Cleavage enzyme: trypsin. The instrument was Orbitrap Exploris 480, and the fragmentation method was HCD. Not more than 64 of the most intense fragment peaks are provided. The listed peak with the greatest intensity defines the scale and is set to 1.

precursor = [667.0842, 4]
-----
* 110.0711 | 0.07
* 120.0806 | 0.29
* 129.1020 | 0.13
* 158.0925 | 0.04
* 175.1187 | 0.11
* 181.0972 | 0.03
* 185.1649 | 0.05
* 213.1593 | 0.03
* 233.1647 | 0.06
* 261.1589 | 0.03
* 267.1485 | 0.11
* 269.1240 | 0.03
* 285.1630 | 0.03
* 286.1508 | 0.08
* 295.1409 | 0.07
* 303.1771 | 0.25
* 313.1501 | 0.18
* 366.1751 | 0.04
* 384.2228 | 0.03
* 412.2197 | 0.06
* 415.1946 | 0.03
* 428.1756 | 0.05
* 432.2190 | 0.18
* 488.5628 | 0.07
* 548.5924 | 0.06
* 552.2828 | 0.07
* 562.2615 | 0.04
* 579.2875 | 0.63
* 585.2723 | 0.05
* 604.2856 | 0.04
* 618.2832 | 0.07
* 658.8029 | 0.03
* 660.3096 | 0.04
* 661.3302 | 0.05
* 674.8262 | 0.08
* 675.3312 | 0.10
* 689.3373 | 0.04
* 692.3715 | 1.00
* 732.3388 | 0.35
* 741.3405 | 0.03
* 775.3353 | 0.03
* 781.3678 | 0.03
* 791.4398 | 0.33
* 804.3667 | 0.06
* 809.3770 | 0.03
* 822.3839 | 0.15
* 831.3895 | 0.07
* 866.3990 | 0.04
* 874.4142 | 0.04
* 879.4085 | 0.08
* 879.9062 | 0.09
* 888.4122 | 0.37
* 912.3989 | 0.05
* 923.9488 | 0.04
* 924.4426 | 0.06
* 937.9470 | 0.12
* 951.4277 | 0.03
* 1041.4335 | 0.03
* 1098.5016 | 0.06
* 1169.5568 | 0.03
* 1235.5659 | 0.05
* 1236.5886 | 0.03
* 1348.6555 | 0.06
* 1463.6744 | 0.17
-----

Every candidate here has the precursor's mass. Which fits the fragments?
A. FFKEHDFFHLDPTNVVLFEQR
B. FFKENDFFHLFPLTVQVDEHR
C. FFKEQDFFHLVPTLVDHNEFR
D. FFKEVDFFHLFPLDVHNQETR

Choice A, FFKEHDFFHLDPTNVVLFEQR. Series b and y, matched ions: 22 for A, 3 for B, 3 for C and 3 for D.

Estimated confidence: firm, 99%
Peak identities:
ion	m/z
imm(H)	110.0711
imm(F)	120.0806
y1-17	158.0925
y1	175.1187
int(VL-28)	185.1649
int(VL)	213.1593
int(LF-28)	233.1647
int(LF)	261.1589
a2	267.1485
y2-17	286.1508
b2	295.1409
y2	303.1771
int(PTN)	313.1501
int(HLD)	366.1751
int(PTNV)	412.2197
y3-17	415.1946
int(DPTN)	428.1756
y3	432.2190
b11^3+	488.5628
b4	552.2828
y4-17	562.2615
y4	579.2875
b9^2+	618.2832
b10^2+	674.8262
b10^2+ isotope	675.3312
b5	689.3373
y5	692.3715
b11^2+	732.3388
y6	791.4398
b6	804.3667
b13-18^2+	822.3839
b13^2+	831.3895
b14-18^2+	879.4085
b14-17^2+	879.9062
b14^2+	888.4122
b15^2+	937.9470
b7	951.4277
b8	1098.5016
b9	1235.5659
b10	1348.6555
b11	1463.6744